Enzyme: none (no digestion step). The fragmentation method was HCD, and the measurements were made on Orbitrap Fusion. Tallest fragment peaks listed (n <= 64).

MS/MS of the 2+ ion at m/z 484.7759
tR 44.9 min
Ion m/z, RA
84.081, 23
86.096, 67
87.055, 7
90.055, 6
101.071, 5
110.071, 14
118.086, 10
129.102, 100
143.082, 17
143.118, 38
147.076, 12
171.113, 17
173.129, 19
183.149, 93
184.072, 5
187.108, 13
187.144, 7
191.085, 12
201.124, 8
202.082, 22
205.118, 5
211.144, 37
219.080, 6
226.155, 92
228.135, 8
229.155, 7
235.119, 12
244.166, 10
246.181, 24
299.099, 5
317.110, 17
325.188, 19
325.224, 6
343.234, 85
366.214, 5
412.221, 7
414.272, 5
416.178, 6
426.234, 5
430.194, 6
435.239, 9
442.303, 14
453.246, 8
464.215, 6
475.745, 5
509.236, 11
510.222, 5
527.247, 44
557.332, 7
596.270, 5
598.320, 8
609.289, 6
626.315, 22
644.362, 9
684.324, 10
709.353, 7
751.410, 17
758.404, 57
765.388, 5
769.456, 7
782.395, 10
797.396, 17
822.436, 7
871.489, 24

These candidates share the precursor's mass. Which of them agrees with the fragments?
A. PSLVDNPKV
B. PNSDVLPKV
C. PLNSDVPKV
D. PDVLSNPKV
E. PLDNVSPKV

Answer: C (PLNSDVPKV). b and y ions matched to peaks: 6 for A, 6 for B, 14 for C, 6 for D and 8 for E.

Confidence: near certain, 99%
Peak assignments:
84.081,Imm-K-17
86.096,Imm-L/I
87.055,Imm-N
118.086,y1
183.149,a2
184.072,internal-NS-18
202.082,internal-NS
211.144,b2
226.155,internal-PK
228.135,internal-LN
229.155,y2-17
246.181,y2
299.099,internal-NSD-18
317.110,internal-NSD
325.188,b3
325.224,y3-18
343.234,y3
412.221,b4
416.178,internal-NSDV
426.234,b8^2+
430.194,internal-LNSD
442.303,y4
509.236,b5-18
510.222,b5-17
527.247,b5
557.332,y5
598.320,a6
609.289,b6-17
626.315,b6
644.362,y6
758.404,y7
871.489,y8